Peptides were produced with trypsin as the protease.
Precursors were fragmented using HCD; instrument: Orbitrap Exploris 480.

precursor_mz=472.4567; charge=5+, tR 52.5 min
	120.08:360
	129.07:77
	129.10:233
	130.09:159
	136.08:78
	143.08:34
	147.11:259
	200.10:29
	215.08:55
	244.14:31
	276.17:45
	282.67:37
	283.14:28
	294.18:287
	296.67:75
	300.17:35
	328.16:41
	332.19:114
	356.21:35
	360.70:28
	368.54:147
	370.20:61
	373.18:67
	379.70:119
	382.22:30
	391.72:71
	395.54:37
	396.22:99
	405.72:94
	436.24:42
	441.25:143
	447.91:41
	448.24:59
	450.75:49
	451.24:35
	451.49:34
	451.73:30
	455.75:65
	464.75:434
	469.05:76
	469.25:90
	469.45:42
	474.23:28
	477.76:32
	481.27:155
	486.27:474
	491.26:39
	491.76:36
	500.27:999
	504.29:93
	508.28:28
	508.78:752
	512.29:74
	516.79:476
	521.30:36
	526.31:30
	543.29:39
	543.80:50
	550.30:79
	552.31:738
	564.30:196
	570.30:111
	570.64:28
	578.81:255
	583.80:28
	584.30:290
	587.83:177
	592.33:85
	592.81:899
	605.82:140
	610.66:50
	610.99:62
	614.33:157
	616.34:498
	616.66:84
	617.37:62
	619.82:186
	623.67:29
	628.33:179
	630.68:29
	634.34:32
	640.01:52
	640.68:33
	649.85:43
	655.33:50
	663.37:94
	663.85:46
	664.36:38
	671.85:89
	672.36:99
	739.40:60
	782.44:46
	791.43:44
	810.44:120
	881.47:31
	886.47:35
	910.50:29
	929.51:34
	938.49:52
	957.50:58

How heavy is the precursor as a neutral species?
Computed: 2357.247 Da. Method: (m/z − 1.00728) × 5.

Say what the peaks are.
ion	m/z
b9++	500.27
b11++	592.81
y10++	552.31
y12++	616.34
y9++	516.79
b8++	464.75
imm F	120.08
b11-NH3++	584.30
y2	294.18
y1	147.11
y1-H2O	129.10
b10++	564.30
b12-NH3++	619.82
b12++	628.33
y11++	587.83
y1-NH3	130.09
y8++	481.27
y10+++	368.54
y3	441.25
b6++	379.70
y13-NH3++ iso1	672.36
parent-NH3^5 iso1	469.25
y13-NH3++	671.85
internal GA	129.07
parent-NH3^5	469.05
y4	512.29
b3	373.18
b8-H2O++	455.75
b19+++	640.01
y10-NH3++	543.80
b13-NH3++	655.33
b13++	663.85
y2-H2O	276.17
parent-NH3^5 iso2	469.45
b7++	436.24
internal AQGA	328.16
b9-H2O++	491.26
b11+++	395.54
b9-NH3++	491.76
internal AA	143.08
b2	244.14
internal AQ	200.10
y9-NH3++	508.28
b17+++	570.64
b4	474.23
b11-H2O++	583.80

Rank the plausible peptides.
{"RSETQRLGAQGAAAVRGHAFFK": "99%"}

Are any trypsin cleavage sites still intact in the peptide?
Yes, 3; the enzyme did not cut after R1, R6 and R16.

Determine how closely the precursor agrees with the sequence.
Theory gives m/z 472.4566; the error is then +0.3 ppm.